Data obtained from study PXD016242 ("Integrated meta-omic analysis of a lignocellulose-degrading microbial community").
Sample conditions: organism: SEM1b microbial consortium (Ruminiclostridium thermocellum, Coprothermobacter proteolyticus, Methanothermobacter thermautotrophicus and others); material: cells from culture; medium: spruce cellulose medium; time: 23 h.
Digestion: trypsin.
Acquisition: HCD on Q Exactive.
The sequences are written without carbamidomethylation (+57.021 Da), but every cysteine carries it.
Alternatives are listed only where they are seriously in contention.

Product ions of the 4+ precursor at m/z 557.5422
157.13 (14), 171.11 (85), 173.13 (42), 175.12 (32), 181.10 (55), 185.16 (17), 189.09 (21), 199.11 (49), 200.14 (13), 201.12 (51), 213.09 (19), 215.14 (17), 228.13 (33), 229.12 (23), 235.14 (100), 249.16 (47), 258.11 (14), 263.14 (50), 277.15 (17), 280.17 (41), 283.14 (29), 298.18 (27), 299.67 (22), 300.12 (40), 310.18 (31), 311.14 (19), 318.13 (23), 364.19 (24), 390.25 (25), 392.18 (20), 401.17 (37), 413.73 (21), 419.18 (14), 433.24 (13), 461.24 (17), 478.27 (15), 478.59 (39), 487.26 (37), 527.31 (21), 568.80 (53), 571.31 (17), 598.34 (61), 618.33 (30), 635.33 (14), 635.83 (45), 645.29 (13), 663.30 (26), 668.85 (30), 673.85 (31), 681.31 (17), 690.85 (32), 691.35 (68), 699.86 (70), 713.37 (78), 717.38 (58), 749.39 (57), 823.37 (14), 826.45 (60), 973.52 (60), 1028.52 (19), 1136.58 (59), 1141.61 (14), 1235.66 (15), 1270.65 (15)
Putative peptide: YVTSETIPTVYFIDAHSKR - 99%
Formula: C102H155N25O31
Precursor mass error: +3.4 ppm
Intensity explained: 67%
Bonds covered: 14 of 18
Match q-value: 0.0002
Source protein: ABC-type uncharacterized transport system (Cthe_2708, A3DIX8)
Protein positions: 169-187
Neutral mass: 2226.140 Da
Order taken from the database: Y1-V2, S4-T6, S17-K18
Fragment ions:
171.11: internal PT-CO
173.13: internal VT-CO
175.12: y1
181.10: internal PT-H2O
189.09: internal TS
199.11: internal PT
201.12: internal VT
215.14: internal TI
229.12: internal ID
235.14: a2
263.14: b2
280.17: internal PTV-H2O
283.14: internal YF-CO
298.18: internal PTV
299.67: y5(2+)
300.12: internal TSE-H2O
311.14: internal YF
318.13: internal TSE
364.19: b3
390.25: y3
413.73: y7(2+)
419.18: internal TSET
461.24: internal PTVY
478.59: y12(3+)
487.26: y8(2+)
527.31: y4
568.80: y9(2+)
598.34: y5
618.33: y10(2+)
663.30: b6-H2O
668.85: y11(2+)
681.31: b6
713.37: y6
717.38: y12(2+)
826.45: y7
973.52: y8
1136.58: y9